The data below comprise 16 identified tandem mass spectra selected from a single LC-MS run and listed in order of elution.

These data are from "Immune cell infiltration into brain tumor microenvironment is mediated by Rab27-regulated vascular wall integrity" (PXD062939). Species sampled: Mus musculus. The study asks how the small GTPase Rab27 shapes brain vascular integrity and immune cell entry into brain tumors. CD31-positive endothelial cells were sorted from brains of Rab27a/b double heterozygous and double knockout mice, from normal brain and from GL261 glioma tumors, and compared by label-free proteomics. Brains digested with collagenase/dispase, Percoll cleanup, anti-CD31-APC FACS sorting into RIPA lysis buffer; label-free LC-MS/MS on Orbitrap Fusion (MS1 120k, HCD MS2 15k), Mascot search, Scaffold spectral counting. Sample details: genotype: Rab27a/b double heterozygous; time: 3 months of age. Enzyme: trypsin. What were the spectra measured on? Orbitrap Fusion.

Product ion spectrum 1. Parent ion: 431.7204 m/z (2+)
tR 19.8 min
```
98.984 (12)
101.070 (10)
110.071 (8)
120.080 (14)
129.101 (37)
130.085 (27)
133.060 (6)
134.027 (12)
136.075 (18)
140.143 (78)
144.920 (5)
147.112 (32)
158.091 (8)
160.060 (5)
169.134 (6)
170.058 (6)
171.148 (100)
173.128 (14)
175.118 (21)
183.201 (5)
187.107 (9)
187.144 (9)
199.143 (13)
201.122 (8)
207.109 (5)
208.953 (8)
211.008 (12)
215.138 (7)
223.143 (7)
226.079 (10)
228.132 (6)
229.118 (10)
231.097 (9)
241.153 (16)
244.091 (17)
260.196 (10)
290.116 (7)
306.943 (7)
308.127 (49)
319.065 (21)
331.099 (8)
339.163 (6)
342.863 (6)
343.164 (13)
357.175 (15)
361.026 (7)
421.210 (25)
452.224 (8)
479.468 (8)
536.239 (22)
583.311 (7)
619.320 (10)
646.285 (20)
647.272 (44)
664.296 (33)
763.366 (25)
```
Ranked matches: {"VVQDLC[+58.0055]K": "high, 90%"}
Matched peaks:
101.07,Q immonium
129.10,y1-H2O
130.09,y1-NH3
147.11,y1
171.15,a2
199.14,b2
201.12,int. DL-CO
228.13,int. VQ
229.12,int. DL
244.09,int. QD
290.12,y2-H2O
308.13,y2
357.18,int. QDL
421.21,y3
536.24,y4
646.29,y5-H2O
647.27,y5-NH3
664.30,y5
763.37,y6

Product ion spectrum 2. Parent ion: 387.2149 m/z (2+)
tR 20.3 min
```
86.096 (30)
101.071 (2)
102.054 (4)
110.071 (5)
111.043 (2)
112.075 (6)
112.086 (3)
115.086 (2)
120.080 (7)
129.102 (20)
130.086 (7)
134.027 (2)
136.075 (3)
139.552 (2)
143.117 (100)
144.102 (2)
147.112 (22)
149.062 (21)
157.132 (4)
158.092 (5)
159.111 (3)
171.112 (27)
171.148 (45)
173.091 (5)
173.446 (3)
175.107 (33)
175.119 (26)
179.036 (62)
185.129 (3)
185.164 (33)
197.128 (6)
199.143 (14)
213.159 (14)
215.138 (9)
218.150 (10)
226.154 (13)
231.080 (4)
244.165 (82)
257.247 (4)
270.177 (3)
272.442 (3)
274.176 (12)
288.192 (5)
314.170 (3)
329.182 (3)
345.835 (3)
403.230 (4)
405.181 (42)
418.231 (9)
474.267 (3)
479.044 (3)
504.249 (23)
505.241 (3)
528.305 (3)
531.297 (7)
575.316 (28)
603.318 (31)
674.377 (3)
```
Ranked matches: {"AVVVC[+58.0055]PK": "high, 90%"}
Matched peaks:
129.10,y1-H2O
130.09,y1-NH3
143.12,a2
147.11,y1
171.11,b2
171.15,int. VV-CO
199.14,int. VV
226.15,y2-H2O
244.17,y2
270.18,b3
405.18,y3
504.25,y4
603.32,y5

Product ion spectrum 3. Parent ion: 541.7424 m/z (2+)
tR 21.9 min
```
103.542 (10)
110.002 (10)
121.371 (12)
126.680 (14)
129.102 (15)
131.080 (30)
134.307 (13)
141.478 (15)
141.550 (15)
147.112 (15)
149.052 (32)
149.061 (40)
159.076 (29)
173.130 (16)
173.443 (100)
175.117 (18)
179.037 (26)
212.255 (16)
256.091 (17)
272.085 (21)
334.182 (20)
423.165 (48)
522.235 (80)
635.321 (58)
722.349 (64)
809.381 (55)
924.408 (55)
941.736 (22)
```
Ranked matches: {"ASDSSLVC[+58.0055]SR": "high, 90%"}
Matched peaks:
131.08,a2
159.08,b2
175.12,y1
256.09,b3-H2O
423.17,y3
522.24,y4
635.32,y5
722.35,y6
809.38,y7
924.41,y8

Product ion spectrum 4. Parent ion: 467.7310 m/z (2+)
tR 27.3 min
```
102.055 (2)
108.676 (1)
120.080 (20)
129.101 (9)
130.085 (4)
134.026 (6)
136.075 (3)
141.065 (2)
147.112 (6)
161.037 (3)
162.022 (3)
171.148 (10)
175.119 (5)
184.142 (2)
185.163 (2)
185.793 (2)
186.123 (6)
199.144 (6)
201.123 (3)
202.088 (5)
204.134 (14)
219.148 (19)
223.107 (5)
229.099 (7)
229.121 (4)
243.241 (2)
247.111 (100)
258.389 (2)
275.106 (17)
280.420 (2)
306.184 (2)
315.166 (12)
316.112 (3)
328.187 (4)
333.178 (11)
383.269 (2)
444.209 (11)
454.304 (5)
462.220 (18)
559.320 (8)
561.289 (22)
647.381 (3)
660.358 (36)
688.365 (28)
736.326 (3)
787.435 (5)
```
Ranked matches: {"C[+58.0055]IVVEEGK": "high, 90%"}
Matched peaks:
102.06,E immonium
129.10,y1-H2O
130.09,y1-NH3
134.03,a1
147.11,y1
171.15,int. VV-CO
186.12,y2-H2O
199.14,int. VV
201.12,int. VE-CO
204.13,y2
229.12,int. VE
247.11,a2
275.11,b2
315.17,y3-H2O
316.11,int. EEG
328.19,int. VVE
333.18,y3
444.21,y4-H2O
462.22,y4
561.29,y5
660.36,y6

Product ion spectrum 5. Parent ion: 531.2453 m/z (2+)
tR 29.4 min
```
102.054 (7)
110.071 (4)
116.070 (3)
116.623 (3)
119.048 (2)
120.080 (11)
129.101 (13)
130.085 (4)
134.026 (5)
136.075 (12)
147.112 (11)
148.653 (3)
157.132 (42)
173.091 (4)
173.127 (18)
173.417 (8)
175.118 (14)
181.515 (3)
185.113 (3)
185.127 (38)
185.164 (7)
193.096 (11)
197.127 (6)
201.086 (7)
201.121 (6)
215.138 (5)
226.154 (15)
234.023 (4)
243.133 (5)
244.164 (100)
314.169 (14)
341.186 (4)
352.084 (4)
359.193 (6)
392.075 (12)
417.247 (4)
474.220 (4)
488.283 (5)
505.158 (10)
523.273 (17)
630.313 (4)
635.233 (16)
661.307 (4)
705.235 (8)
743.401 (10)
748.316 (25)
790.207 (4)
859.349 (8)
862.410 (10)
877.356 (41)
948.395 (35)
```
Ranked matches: {"IAELC[+58.0055]DDPK": "high, 90%"}
Matched peaks:
102.05,E immonium
129.10,y1-H2O
130.09,y1-NH3
147.11,y1
157.13,a2
173.09,int. AE-CO
185.13,b2
201.09,int. AE
215.14,int. EL-CO
226.15,y2-H2O
243.13,int. EL
244.16,y2
314.17,b3
359.19,y3
392.08,int. C[+58.0055]DD
474.22,y4
505.16,int. LC[+58.0055]DD
635.23,y5
748.32,y6
859.35,y7-H2O
877.36,y7
948.40,y8

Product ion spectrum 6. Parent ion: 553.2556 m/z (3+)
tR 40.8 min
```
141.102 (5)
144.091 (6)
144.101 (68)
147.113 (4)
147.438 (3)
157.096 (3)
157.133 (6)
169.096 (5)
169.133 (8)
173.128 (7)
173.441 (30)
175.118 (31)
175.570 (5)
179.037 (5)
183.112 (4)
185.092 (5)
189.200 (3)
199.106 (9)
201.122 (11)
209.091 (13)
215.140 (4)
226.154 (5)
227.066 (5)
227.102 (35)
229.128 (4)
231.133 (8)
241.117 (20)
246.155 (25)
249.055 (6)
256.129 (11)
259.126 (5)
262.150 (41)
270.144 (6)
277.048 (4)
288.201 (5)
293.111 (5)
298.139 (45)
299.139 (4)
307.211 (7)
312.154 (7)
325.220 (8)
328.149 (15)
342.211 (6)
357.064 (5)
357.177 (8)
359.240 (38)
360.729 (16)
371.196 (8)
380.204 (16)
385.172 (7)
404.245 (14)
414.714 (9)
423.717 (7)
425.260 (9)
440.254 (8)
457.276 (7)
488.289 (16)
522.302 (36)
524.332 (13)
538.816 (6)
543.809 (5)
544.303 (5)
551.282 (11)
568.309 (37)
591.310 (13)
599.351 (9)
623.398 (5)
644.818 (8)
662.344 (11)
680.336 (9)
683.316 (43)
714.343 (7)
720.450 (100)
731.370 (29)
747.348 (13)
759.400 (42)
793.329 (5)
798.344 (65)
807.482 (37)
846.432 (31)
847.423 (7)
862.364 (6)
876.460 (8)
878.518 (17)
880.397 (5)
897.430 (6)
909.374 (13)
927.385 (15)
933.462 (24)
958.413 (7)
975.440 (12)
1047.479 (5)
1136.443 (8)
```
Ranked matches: {"KPVDQYEDC[+58.0055]YLAR": "high, 90%"}
Matched peaks:
175.12,y1
226.15,b2
229.13,y2-NH3
246.16,y2
307.21,b3-H2O
312.15,int. PVD
325.22,b3
342.21,y3-NH3
359.24,y3
440.25,b4
522.30,y4
551.28,b5-NH3
568.31,b5
683.32,y5
714.34,b6-NH3
731.37,b6
798.34,y6
909.37,y7-H2O
927.39,y7
958.41,b8-NH3
975.44,b8
1136.44,b9

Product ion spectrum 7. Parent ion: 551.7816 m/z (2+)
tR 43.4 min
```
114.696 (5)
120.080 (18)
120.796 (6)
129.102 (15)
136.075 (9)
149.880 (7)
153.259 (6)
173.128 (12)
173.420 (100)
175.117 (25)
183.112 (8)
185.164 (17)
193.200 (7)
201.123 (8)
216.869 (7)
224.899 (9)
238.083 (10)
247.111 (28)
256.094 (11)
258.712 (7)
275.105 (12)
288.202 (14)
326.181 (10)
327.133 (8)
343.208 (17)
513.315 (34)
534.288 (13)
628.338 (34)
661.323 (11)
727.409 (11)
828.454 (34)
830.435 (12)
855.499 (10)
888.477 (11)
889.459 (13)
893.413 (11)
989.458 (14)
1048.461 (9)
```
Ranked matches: {"IC[+58.0055]TVDGIPAR": "high, 90%"}
Matched peaks:
175.12,y1
247.11,a2
275.11,b2
326.18,y3-NH3
343.21,y3
513.32,y5
628.34,y6
727.41,y7
828.45,y8
989.46,y9

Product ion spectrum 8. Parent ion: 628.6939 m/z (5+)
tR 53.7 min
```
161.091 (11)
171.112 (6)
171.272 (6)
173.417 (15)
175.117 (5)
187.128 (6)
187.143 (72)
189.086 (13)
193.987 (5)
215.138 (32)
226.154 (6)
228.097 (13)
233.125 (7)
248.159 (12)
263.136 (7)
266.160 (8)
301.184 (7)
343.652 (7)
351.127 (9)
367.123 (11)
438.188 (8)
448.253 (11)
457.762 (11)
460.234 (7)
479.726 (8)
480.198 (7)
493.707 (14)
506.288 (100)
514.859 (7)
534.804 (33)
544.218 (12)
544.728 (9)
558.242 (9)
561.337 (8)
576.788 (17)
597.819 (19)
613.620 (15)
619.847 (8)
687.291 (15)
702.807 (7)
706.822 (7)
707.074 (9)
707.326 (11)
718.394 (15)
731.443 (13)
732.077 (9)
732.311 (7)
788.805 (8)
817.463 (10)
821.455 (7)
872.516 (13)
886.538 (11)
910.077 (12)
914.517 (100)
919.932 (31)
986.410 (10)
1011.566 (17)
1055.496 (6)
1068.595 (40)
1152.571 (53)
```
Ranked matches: {"TLTPGGHAEHDGQPYC[+58.0055]HKPC[+58.0055]YGILFGPK": "high, 90%"}
Matched peaks:
187.14,a2
215.14,b2
226.15,y2-H2O
301.18,y3
448.25,y4
561.34,y5
576.79,y10^2+
613.62,y15^3+
687.29,int. PYC[+58.0055]HK
731.44,y7
919.93,y15^2+
1152.57,y10

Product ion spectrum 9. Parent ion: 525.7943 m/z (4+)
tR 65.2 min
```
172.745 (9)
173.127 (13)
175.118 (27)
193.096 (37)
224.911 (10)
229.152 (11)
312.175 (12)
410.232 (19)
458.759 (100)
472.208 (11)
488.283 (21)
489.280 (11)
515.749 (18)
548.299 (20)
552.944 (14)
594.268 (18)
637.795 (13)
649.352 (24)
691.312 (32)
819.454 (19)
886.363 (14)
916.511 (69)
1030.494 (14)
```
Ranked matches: {"LSTQAESLQLLPGLTHVHR": "high, 90%"}
Matched peaks:
173.13,a2
175.12,y1
312.18,y2
410.23,y7^2+
458.76,y8^2+
548.30,y4
649.35,y5
819.45,y7
916.51,y8

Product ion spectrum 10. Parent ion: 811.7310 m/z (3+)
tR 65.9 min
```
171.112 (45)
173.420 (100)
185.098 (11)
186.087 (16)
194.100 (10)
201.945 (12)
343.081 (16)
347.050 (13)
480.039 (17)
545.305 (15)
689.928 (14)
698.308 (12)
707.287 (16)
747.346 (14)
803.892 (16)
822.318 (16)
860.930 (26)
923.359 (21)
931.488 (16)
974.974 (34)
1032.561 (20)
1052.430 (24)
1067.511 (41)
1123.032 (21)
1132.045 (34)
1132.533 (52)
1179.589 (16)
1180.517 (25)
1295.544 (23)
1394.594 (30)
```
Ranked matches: {"AVEGQTQLLVVDKETDEELC[+58.0055]R": "high, 90%"}
Matched peaks:
171.11,b2
186.09,int. GQ
747.35,y12^2+
803.89,y13^2+
822.32,y6
923.36,y7
974.97,y16^2+
1052.43,y8
1067.51,y18^2+
1123.03,y19-H2O^2+
1132.05,y19^2+
1180.52,y9
1295.54,y10
1394.59,y11

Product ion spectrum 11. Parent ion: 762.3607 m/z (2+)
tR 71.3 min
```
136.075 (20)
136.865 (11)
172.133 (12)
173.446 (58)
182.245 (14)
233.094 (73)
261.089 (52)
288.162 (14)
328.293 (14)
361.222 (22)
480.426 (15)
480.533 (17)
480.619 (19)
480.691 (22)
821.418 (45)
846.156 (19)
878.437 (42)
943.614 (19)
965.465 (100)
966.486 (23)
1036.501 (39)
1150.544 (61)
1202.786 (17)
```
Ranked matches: {"C[+58.0055]VINASGPFTDSVR": "high, 90%"}
Matched peaks:
233.09,a2
261.09,b2
361.22,y3
821.42,y7
878.44,y8
965.47,y9
1036.50,y10
1150.54,y11

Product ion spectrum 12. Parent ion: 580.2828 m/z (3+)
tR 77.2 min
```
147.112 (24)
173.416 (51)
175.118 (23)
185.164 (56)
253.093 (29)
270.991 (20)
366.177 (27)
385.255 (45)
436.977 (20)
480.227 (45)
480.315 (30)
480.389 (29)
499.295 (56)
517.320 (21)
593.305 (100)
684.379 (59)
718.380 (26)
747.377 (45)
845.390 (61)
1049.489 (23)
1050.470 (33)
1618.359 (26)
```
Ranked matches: {"DHINLPGFC[+58.0055]GQNPLR": "high, 90%"}
Matched peaks:
175.12,y1
253.09,b2
366.18,b3
385.26,y3
480.23,b4
499.30,y4
593.31,b5
684.38,y6
747.38,b7
845.39,y7
1049.49,y9

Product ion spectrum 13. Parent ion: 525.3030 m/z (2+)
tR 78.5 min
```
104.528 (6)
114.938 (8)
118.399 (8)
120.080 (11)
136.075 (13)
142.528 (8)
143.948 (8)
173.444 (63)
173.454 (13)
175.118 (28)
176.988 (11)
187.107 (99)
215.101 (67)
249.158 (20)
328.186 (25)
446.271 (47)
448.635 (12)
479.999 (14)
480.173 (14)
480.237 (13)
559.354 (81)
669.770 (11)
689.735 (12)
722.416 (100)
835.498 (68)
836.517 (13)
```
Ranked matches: {"DVLYLSAIR": "very high, 99%"}
Matched peaks:
136.08,Y immonium
175.12,y1
187.11,a2
215.10,b2
328.19,b3
446.27,y4
559.35,y5
722.42,y6
835.50,y7

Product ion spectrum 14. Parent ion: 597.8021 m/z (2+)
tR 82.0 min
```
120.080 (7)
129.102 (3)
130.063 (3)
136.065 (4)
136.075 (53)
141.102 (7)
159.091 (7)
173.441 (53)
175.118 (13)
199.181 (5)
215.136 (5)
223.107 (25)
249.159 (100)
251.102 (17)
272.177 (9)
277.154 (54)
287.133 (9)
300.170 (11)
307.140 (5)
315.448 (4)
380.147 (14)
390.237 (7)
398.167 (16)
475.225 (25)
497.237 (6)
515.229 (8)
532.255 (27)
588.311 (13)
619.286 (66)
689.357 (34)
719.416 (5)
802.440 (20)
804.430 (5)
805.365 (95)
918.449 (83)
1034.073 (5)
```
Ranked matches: {"YIIWSPVC[+58.0055]R": "high, 90%"}
Matched peaks:
136.08,Y immonium
159.09,W immonium
175.12,y1
249.16,a2
272.18,int. IW-CO
277.15,b2
300.17,int. IW
390.24,b3
515.23,y4-NH3
532.26,y4
619.29,y5
805.37,y6
918.45,y7

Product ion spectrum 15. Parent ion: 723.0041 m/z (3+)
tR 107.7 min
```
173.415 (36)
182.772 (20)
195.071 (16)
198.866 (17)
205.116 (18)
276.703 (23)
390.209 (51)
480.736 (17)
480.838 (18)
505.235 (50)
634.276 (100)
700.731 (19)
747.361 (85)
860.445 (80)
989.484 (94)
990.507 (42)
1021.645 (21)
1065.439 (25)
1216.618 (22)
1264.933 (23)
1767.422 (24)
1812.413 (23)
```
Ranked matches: {"ASDGFC[+58.0055]IAQNIELIEDSQR": "high, 90%"}
Matched peaks:
390.21,y3
505.24,y4
634.28,y5
747.36,y6
860.45,y7
989.48,y8
1065.44,b10
1216.62,y10

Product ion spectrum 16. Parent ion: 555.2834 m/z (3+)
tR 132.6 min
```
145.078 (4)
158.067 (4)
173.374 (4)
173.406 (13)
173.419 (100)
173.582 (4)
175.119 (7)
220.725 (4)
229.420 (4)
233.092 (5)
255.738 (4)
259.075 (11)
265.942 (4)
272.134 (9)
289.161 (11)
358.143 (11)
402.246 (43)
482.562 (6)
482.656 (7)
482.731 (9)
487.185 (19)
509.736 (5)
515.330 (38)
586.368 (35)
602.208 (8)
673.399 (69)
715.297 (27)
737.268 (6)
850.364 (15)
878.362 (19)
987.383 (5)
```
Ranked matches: {"LPC[+58.0055]VEDYLSAILNR": "high, 90%"}
Matched peaks:
175.12,y1
259.08,int. PC[+58.0055]
272.13,y2-NH3
289.16,y2
358.14,int. PC[+58.0055]V
402.25,y3
487.19,int. PC[+58.0055]VE
515.33,y4
586.37,y5
673.40,y6
715.30,b6
850.36,a7
878.36,b7